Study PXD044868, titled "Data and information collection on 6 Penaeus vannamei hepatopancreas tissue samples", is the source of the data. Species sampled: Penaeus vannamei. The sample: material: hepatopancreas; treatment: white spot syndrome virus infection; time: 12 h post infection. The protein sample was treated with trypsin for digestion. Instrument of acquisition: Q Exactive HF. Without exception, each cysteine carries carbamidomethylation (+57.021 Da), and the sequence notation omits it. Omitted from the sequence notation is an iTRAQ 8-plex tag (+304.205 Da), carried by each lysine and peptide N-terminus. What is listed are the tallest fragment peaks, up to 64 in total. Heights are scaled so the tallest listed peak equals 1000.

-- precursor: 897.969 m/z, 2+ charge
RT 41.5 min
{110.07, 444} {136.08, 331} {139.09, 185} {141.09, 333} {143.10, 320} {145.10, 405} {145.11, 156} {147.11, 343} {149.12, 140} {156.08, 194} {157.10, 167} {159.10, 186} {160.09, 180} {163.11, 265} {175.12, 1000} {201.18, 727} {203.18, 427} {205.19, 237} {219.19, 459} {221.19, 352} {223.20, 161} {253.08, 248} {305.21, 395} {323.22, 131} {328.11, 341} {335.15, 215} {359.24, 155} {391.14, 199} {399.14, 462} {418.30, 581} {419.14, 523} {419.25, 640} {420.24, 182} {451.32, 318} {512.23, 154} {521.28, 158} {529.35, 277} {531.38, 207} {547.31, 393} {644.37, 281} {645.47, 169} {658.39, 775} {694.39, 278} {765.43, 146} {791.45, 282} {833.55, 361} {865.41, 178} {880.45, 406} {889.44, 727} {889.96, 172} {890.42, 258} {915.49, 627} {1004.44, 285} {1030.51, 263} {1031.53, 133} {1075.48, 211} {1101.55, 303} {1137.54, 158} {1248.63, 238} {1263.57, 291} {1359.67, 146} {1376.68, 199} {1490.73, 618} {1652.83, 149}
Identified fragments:
175.12,y1+ +R
359.24,y3+ +AI
529.35,y5+ +AV
658.39,y6+ +E
915.49,y9+ +AAD
1030.51,y10+ +N(+0.98)
1101.55,y11+ +A
1248.63,y12+ +F
1376.68,y13+ +Q
547.31,b2+ +NQ
694.39,b3+ +F
765.43,b4+ +A
880.45,b5+ +N(+0.98)
1137.54,b8+ +AAD
1359.67,y13-NH3+
1490.73,b12-NH3+
Possible peptides:
1. NQFAN(+0.98)AADEAVAIR - 99%
Molecular formula: C70[13C]7H123N22[15N]O26
Calculated mass: 1793.9215 Da
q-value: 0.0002
Residues the ladder does not order: A6-D8, A10-V11, A12-I13